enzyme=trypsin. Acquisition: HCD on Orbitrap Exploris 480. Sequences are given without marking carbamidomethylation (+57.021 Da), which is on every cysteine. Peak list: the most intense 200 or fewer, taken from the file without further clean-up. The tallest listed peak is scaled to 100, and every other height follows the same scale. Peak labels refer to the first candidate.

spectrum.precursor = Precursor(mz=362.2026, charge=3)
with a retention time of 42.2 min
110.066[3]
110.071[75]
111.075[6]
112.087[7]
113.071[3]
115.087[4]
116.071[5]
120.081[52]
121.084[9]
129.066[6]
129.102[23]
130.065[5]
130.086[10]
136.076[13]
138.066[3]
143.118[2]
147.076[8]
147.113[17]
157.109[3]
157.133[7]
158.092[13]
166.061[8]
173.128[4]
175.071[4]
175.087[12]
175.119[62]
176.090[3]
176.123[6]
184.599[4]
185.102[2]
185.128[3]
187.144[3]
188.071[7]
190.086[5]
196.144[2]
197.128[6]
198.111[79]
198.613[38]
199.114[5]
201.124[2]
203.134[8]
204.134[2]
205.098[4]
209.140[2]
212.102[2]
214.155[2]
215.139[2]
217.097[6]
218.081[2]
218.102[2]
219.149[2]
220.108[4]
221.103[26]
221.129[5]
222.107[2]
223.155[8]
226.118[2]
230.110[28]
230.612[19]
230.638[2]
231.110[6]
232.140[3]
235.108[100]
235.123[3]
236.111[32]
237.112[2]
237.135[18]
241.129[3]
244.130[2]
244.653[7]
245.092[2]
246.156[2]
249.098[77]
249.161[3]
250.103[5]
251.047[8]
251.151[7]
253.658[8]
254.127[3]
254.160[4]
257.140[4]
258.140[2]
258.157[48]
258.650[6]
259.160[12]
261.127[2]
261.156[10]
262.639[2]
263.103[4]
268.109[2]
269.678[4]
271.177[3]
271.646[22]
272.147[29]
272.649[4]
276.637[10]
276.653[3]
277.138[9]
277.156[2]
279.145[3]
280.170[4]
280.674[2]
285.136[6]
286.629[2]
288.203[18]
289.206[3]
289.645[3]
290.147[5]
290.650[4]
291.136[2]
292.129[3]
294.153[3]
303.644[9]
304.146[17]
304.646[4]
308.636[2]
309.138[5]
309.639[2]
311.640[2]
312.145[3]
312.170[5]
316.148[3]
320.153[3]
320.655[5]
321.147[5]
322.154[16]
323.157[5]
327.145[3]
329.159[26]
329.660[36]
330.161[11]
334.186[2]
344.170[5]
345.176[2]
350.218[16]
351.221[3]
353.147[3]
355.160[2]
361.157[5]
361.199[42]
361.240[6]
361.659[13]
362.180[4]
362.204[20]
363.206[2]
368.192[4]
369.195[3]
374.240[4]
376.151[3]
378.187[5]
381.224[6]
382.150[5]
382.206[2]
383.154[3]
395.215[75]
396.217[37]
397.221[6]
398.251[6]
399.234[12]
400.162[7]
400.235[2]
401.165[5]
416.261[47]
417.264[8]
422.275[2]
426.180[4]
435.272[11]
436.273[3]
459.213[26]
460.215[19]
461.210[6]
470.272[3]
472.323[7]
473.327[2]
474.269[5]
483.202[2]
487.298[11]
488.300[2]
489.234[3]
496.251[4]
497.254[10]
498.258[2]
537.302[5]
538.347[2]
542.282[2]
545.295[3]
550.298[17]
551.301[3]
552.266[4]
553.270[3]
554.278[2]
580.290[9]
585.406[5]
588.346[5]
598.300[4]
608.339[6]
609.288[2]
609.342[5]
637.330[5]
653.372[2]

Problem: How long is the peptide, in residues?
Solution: 9 residues in total.

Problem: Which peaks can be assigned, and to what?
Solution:
immonium H	110.071
y1	175.119
y3	416.261
p(3+)	362.204
y2	288.203
b2	237.135
b3	350.218
y1-NH3	158.092
y3-NH3	399.234
y4	487.298
b4	497.254
b5-H2O	580.290
y3 13C	417.264
immonium R-NH3	112.087
immonium H 13C	111.075
y1 13C	176.123
y3-H2O	398.251
y5	588.346
y6(2+)	368.192
b5	598.300
b3 13C	351.221
y1-H2O	157.109
y2-NH3	271.177
y4-NH3	470.272
y2 13C	289.206
b2-H2O(2+)	110.066
y4 13C	488.300
y3-NH3 13C	400.235
b4 13C	498.258
a2	209.140

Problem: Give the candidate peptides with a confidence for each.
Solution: VHLM[+15.9949]TAQIR
Estimated probability: 99%
Competing matches: nothing close

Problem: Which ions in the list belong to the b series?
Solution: b2, b3, b4 and b5.